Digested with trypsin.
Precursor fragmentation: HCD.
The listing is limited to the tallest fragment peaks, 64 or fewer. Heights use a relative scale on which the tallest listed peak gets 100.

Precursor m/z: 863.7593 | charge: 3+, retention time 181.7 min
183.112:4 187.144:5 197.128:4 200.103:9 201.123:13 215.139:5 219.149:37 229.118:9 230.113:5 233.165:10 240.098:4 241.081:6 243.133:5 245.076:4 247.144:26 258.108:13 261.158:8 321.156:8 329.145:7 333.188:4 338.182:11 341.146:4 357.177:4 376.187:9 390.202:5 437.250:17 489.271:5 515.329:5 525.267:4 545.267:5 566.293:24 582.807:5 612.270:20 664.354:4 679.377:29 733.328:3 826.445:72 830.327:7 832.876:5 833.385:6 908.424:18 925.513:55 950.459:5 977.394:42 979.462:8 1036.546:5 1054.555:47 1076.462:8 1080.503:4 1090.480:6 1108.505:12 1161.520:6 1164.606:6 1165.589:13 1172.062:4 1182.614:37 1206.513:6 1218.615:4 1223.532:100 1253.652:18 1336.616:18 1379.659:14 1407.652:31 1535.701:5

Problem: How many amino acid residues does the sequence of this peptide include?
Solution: 21 residues long.

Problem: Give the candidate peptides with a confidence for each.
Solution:
#1 FVFNREDAEDLAQEVFIEVYR (secure)

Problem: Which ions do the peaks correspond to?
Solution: 338.18 is y2 +YR, 437.25 is y3 +V, 566.29 is y4 +E, 679.38 is y5 +I, 826.45 is y6 +F, 925.51 is y7 +V, 1054.56 is y8 +E, 1182.61 is y9 +Q, 1253.65 is y10 +A, 1172.06 is y19 2+, 247.14 is b2 +FV, 664.35 is b5 +FNR, 908.42 is b7 +ED, 979.46 is b8 +A, 1108.51 is b9 +E, 1223.53 is b10 +D, 612.27 is b10 2+, 1336.62 is b11 +L, 1407.65 is b12 +A, 1535.70 is b13 +Q, 832.88 is b14 2+ +E, 321.16 is y2-NH3, 1036.55 is y8-H2O, 1164.61 is y9-H2O, 1165.59 is y9-NH3, 582.81 is y9-H2O 2+, 1206.51 is b10-NH3, 219.15 is a2, 1080.50 is a9, 1379.66 is a12, 200.10 is int AQ, 201.12 is int DL-CO, 215.14 is int IE-CO, 229.12 is int DL, 230.11 is int QE-CO, 233.17 is int FI-CO, 240.10 is int QE-H2O, 243.13 is int IE, 245.08 is int ED, 258.11 is int QE, 261.16 is int FI, 329.15 is int AQE, 357.18 is int QEV, 376.19 is int EVF, 390.20 is int FIE, 489.27 is int EVFI, 833.39 is b14 2+ isotope

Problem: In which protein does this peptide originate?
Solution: RNA polymerase sigma factor (CT0278, Q8KFP4), residues 23 to 43.

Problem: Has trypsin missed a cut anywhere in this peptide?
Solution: Yes: after R5 (1 in all).